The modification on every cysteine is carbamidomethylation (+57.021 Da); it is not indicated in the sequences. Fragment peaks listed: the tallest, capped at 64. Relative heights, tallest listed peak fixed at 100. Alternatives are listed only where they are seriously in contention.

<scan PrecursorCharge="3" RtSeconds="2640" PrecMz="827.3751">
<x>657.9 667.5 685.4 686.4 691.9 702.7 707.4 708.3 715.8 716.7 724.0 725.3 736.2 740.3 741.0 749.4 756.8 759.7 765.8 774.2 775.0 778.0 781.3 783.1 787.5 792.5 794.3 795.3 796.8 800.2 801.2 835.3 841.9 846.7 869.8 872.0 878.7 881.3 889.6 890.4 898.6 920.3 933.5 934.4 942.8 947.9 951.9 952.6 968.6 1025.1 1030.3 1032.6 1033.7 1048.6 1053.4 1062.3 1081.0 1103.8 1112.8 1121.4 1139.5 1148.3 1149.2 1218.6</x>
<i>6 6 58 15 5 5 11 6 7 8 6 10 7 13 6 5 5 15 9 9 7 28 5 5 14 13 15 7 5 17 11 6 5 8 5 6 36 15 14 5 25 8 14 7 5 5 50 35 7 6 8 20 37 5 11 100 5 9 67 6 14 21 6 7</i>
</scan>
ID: ANATGYFSGNDHNVVTM(ox)PPTADGK - very strong
Chemical formula: C105H158N30O38S; Precursor mass error: -1.6 ppm; Share of listed intensity explained: 54%; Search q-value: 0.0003; Measured neutral mass: 2479.103 Da; Order taken from the database: A1-N2, S8-N10, H12-V14, T16-M17, P18-K24
Peak labels:
y7 685.4
y9 +TM(ox) 933.5
y10 +V 1032.6
y13++ +HNV 691.9
y14++ +D 749.4
y17++ +SGN 878.7
y18++ +F 951.9
y19++ +Y 1033.7
y20++ +G 1062.3
y21++ +T 1112.8
y22++ +A 1148.3
b7 725.3
b17++ 898.6
b7-H2O 707.4
b17-H2O++ 889.6
y7 iso1 686.4
y9 iso1 934.4

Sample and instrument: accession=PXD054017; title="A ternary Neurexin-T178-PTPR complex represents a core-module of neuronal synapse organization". The study's record names Mus musculus and Rattus norvegicus. Recorded for this sample: material: brain membrane fraction; treatment: affinity purification with anti-NRX1A; method: Orbitrap Elite, CID top10. Protease used: trypsin. Method used for fragmentation: CID. Fragment tolerance: 0.5 m/z.